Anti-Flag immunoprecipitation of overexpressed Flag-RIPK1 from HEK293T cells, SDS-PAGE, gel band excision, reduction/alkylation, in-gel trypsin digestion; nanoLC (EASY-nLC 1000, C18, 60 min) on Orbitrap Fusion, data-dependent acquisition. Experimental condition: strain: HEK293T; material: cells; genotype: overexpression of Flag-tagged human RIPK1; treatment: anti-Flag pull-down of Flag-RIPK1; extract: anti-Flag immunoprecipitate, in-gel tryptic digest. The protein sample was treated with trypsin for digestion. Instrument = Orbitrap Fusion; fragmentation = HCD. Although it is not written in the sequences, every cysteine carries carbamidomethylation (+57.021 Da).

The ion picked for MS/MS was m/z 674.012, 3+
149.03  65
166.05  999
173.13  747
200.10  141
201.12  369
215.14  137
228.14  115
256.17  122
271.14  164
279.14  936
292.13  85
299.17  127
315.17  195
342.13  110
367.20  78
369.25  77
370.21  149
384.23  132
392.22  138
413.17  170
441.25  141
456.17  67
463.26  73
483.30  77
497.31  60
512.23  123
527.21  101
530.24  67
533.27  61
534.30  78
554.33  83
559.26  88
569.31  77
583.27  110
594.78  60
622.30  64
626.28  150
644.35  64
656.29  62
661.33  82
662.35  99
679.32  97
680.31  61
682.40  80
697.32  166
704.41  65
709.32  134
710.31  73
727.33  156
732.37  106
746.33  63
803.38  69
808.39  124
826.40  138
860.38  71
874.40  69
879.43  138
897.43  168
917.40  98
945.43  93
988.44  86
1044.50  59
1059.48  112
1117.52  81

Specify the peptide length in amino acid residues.
Residue count: 20.

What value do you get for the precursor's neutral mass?
(m/z − 1.00728) × 3 = 2019.014 Da.

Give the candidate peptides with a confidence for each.
SINPDEAVAYGAAVQAAILM[Oxidation], probability 0.99

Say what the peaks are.
166.05 y1, 279.14 y2, 392.22 y3, 463.26 y4, 534.30 y5, 662.35 y6, 201.12 b2, 315.17 b3, 656.29 b6, 727.33 b7, 826.40 b8, 897.43 b9, 1117.52 b11, 215.14 y2-CH4SO, 709.32 b7-H2O, 710.31 b7-NH3, 808.39 b8-H2O, 879.43 b9-H2O, 173.13 a2, 200.10 internal-QA, 228.14 internal-IN, 256.17 internal-AAI, 271.14 internal-QAA, 292.13 internal-AYG, 299.17 internal-AVQ, 342.13 internal-PDE, 369.25 internal-AAIL, 370.21 internal-AAVQ, 384.23 internal-QAAI, 413.17 internal-PDEA, 456.17 internal-NPDE

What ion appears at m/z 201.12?
The peak at m/z 201.12 is b2: the first 2 residues (SI), charge 1+.

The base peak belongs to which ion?
Assignment for m/z 166.05: y1, i.e. the last residue (M), charge 1+.